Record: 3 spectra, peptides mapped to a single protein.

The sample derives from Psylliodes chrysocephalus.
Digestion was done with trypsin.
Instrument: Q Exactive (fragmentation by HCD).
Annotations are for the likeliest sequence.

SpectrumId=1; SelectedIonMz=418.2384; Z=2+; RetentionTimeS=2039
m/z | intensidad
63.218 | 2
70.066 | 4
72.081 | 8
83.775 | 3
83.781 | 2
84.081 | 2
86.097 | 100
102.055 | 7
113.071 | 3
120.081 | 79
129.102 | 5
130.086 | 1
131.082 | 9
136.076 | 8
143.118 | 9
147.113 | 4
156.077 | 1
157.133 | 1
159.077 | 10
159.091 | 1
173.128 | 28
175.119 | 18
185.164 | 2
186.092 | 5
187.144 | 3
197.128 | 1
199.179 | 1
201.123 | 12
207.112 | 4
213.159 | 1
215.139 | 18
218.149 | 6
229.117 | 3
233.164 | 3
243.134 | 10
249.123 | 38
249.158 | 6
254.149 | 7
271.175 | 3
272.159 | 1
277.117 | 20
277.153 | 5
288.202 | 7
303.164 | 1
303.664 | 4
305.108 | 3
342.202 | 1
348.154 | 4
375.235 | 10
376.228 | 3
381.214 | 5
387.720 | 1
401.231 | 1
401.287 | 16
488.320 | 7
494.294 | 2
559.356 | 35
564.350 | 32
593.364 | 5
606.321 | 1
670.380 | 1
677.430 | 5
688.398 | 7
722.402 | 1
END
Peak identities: 86.097 L/I immonium | 102.055 E immonium | 120.081 F immonium | 173.128 internal LS-CO | 175.119 y1 | 201.123 internal LS | 249.123 a2 | 254.149 internal ALS-H2O | 271.175 y2-NH3 | 272.159 internal ALS | 277.117 b2 | 288.202 y2 | 348.154 b3 | 375.235 y3 | 488.320 y4 | 559.356 y5 | 688.398 y6
Best candidate: FEALSLR
Estimated confidence: 0.99
Lower-ranked matches: nothing close

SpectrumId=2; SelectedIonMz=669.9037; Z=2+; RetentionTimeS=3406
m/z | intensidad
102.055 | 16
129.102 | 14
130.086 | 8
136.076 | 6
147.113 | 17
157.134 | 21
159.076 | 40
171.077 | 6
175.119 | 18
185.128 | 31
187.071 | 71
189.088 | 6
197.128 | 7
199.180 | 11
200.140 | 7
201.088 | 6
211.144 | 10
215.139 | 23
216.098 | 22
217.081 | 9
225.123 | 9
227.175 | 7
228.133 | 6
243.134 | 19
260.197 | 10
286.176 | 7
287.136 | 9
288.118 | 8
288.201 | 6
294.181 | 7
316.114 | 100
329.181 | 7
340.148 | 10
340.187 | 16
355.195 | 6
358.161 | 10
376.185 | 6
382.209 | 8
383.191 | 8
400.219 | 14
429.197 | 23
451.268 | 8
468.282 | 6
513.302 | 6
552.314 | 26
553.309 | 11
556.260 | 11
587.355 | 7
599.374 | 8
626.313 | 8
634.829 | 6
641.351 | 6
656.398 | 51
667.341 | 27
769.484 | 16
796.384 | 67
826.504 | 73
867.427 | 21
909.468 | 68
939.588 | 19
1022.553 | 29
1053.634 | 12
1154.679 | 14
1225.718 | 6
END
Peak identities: 102.055 E immonium | 129.102 y1-H2O | 130.086 y1-NH3 | 147.113 y1 | 157.134 a2 | 185.128 b2 | 228.133 internal GIG | 260.197 y2 | 286.176 b3 | 287.136 internal ATN | 329.181 internal TNL | 340.187 internal PEL | 382.209 b4-H2O | 383.191 b4-NH3 | 400.219 b4 | 513.302 b5 | 552.314 b6-H2O | 599.374 y5 | 656.398 y6 | 769.484 y7 | 826.504 y8 | 939.588 y9 | 1053.634 y10 | 1154.679 y11 | 1225.718 y12
Best candidate: IATNLGIGPELLK
Estimated confidence: 0.99
Lower-ranked matches: nothing close
Likely interfering peptide: DAELLEDTYLR (2+), giving 175.119 y1 | 187.071 b2 | 288.201 y2 | 316.114 b3 | 429.197 b4 | 451.268 y3 | 667.341 y5 | 796.384 y6 | 909.468 y7 | 1022.553 y8

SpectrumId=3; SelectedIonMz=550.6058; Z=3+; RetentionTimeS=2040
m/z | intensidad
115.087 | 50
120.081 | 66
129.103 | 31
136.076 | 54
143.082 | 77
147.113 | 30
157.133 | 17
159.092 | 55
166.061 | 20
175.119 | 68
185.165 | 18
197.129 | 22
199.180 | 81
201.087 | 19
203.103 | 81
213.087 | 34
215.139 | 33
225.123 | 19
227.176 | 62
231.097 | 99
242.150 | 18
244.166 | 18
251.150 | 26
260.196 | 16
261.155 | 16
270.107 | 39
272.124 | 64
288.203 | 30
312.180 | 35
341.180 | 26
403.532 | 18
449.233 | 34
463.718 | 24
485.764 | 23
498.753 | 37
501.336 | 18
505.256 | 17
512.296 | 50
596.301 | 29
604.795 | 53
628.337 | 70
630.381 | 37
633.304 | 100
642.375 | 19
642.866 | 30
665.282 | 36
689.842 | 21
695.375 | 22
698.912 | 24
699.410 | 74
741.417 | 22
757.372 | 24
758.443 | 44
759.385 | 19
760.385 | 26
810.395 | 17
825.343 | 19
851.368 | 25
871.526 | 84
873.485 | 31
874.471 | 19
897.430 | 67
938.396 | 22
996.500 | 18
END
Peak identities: 115.087 a2 | 120.081 F immonium | 143.082 b2 | 175.119 y1 | 225.123 y3++ | 270.107 internal GPD | 272.124 b3 | 312.180 y2 | 449.233 y3 | 498.753 y8++ | 596.301 y4 | 604.795 y10++ | 633.304 y11++ | 689.842 y12++ | 695.375 y5 | 810.395 y6 | 897.430 y7 | 996.500 y8
Best candidate: AAELGPDVSDVFHHR
Estimated confidence: 0.99
Lower-ranked matches: nothing close

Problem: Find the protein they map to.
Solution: Mitochondrial import receptor subunit TOM70 (PSYICH_LOCUS605, A0A9P0G6I2).

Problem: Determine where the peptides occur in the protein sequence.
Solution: FEALSLR (262-268), AAELGPDVSDVFHHR (326-340), IATNLGIGPELLK (530-542).

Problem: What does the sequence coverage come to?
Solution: Sequence coverage: 35/545 residues, 6%.